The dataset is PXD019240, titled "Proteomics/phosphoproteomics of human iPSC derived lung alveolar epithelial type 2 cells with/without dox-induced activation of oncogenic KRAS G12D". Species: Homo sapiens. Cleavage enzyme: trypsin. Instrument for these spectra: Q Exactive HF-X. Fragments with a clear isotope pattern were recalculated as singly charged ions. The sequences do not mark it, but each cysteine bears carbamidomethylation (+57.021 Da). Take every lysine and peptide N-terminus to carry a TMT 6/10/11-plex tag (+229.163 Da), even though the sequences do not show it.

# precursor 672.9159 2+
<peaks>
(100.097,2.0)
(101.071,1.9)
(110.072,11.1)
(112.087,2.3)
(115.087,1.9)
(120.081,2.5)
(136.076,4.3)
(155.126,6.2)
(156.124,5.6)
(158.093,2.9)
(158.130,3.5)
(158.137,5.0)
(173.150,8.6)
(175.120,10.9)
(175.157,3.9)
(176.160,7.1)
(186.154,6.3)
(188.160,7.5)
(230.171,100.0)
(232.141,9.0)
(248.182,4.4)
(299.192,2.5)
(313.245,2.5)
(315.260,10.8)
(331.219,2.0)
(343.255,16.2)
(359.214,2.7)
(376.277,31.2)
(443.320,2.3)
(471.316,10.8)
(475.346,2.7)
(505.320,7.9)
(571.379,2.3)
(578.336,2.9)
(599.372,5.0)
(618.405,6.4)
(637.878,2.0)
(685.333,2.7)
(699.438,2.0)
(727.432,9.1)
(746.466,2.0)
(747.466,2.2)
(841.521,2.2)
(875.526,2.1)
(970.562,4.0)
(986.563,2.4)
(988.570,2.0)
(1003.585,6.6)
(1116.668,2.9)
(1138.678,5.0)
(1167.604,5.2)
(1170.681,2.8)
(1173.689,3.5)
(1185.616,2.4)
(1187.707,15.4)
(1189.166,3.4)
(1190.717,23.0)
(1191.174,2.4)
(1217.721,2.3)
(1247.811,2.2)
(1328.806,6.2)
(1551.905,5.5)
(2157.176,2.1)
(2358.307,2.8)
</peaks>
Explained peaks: y1 +K = 376.277; y2 +E = 505.320; y3 +L = 618.405; y4 +Q = 746.466; b1 +L = 343.255; b2 +Q = 471.316; b3 +Q = 599.372; b4 +Q = 727.432; a1 = 315.260; a2 = 443.320; a3 = 571.379; a4 = 699.438; imm. Q = 101.071; whole tag = 230.171
Assignment: LQQQLEK
ID confidence: likely
Lower-ranked matches: IQQQLEK, unlikely
These differ only by I and L, which have the same mass.